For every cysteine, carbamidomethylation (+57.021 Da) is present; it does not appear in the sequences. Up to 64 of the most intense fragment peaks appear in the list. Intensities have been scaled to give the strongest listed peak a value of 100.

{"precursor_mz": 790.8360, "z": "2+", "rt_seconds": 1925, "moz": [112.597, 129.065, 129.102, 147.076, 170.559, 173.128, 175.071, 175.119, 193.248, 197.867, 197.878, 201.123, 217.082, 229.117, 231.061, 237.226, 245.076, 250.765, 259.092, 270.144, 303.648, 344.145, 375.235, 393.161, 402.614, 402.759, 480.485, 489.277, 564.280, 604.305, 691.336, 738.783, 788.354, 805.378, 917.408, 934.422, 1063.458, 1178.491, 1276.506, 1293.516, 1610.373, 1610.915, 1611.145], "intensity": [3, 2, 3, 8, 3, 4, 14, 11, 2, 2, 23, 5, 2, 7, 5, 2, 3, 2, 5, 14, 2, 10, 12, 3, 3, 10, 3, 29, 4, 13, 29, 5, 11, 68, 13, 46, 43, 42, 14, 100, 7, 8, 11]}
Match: SSLDDEENSDNSLR (high)
Elemental formula: C60H97N19O31; Calculated monoisotopic mass: 1579.6598 Da; Precursor mass error: -1.5 ppm; Cleavages seen: 11 of 13; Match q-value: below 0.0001; Source protein: Putative programmed cell death 6-interacting protein (A0A3Q0KIV9); Protein positions: 444-457; Observed mass: 1579.657 Da
Fragment annotation:
- 147.076: a(2)
- 173.128: int(SL-CO)
- 175.071: b(2)
- 175.119: y(1)
- 201.123: int(SL)
- 217.082: int(DE-CO)
- 229.117: int(LD)
- 231.061: int(DD)
- 245.076: int(DE)
- 259.092: int(EE)
- 270.144: b(3)-H2O
- 344.145: int(LDD)
- 375.235: y(3)
- 489.277: y(4)
- 604.305: y(5)
- 691.336: y(6)
- 788.354: y(7)-NH3
- 805.378: y(7)
- 934.422: y(8)
- 1063.458: y(9)
- 1178.491: y(10)
- 1293.516: y(11)

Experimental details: This one is from Schistosoma mansoni. Sample conditions: material: esophageal fragment of adult worm; time: adult, 45 days after mouse infection. The peptides result from digestion with trypsin. For these measurements the instrument was Q Exactive HF.